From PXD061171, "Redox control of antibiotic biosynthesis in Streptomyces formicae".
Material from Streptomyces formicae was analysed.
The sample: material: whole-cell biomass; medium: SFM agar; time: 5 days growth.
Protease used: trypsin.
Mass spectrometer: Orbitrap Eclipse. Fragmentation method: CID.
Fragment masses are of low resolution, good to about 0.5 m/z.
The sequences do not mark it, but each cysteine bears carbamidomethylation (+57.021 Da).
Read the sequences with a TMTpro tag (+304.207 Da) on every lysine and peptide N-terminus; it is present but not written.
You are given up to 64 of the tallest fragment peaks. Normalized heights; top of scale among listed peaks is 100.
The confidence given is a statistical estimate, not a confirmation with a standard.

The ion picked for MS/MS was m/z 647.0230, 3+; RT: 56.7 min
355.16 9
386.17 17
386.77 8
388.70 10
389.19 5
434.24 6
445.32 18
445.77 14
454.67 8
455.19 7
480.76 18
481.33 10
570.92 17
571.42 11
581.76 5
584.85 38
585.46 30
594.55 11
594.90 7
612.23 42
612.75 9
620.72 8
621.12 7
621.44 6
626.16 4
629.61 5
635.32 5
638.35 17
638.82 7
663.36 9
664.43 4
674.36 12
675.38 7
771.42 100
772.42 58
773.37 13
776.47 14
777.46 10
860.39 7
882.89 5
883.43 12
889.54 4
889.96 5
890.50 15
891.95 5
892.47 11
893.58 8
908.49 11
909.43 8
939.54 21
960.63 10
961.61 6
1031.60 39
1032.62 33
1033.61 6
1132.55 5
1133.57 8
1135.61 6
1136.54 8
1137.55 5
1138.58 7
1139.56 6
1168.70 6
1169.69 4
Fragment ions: 771.42: y_7+; 772.42: y_7+ iso1; 1031.60: b_7+; 584.85: b_8++; 386.17: y_7++; 890.50: y_8-H2O+; 776.47: b_4+; 883.43: b_14++; 674.36: y_6+; 908.49: y_8+; 960.63: b_6+; 388.70: y_11+++ or b_4++; 663.36: b_3+; 454.67: y_8++; 638.82: y_12++; 675.38: y_6+ iso1; 961.61: b_6+ iso1; 1168.70: b_8+; 635.32: a_3+; 664.43: b_3+ iso1; 1169.69: b_8+ iso1; 889.54: b_5+
Proposed peptide: TQELLAAHPPATTER
Match probability: 99%
Other candidates: n/a
Formula: C78[13C]7H140N22[15N]2O27; Calculated monoisotopic mass: 1938.0495 Da; Error: -1.2 ppm; Explained intensity: 47%; Protein match: Putative acyl-CoA dehydrogenase (KY5_0787c, A0A291Q2U4); Organism: Streptomyces formicae; Precursor neutral mass: 1938.047 Da; Order taken from the database: T1-E3, P10-E14